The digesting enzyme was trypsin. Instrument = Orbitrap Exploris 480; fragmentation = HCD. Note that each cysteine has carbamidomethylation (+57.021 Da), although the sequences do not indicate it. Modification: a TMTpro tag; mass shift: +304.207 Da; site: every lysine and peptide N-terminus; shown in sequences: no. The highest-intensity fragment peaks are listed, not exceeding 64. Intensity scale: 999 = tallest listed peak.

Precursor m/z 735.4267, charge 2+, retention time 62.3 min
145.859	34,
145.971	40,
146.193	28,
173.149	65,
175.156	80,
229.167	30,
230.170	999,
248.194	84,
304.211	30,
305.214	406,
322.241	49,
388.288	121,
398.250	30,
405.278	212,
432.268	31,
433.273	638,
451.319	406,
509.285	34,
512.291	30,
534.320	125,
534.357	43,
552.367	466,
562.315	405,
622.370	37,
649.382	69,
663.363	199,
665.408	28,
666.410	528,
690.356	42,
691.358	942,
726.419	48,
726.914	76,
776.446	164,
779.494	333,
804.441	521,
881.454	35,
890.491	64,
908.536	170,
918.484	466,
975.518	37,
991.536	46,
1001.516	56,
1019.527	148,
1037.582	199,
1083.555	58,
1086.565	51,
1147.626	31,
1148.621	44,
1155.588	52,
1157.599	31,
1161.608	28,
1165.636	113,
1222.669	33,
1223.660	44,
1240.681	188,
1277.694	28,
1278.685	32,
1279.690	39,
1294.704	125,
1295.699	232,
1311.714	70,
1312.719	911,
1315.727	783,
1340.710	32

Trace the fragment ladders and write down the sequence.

The precursor m/z of 735.4267 at charge 2+ translates to a neutral mass of 1468.839 Da.

Starting from water plus a proton (19.018), the y series reads from the C-terminus:
y1 451.319: +432.301 = K(+304.21)
y2 552.367: +101.048 = T
y3 666.410: +114.043 = N
y4 779.494: +113.084 = L/I
y5 908.536: +129.042 = E
y6 1037.582: +129.046 = E
The gap from the last y ion to the whole peptide (MH+) is 432.26, which corresponds to Q with the terminal +304.21

Stepping through the b ions from the N-terminus, beginning from a proton (1.007):
b1 433.273: +432.266 = Q with the terminal +304.21
b2 562.315: +129.042 = E
b3 691.358: +129.043 = E
b4 804.441: +113.083 = L/I
b5 918.484: +114.043 = N
b6 1019.527: +101.043 = T
Between the last b ion and the whole peptide (MH+ - H2O): 432.31 = K(+304.21)

QEELNTK matches; calculated mass 1468.838 Da. The steps do not tell L from I, so the letters chosen there are not shown by the ladders.

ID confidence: 99%
Marked peaks:
691.358,b3
433.273,b1
666.410,y3
804.441,b4
918.484,b5
552.367,y2
305.214,tag ion
451.319,y1
562.315,b2
779.494,y4
405.278,a1
1037.582,y6
663.363,a3
908.536,y5
776.446,a4
1019.527,b6
534.320,a2
726.914,precursor-NH3 2+
649.382,y3-NH3
890.491,a5
1001.516,b6-H2O
726.419,precursor-H2O 2+
991.536,a6
534.357,y2-H2O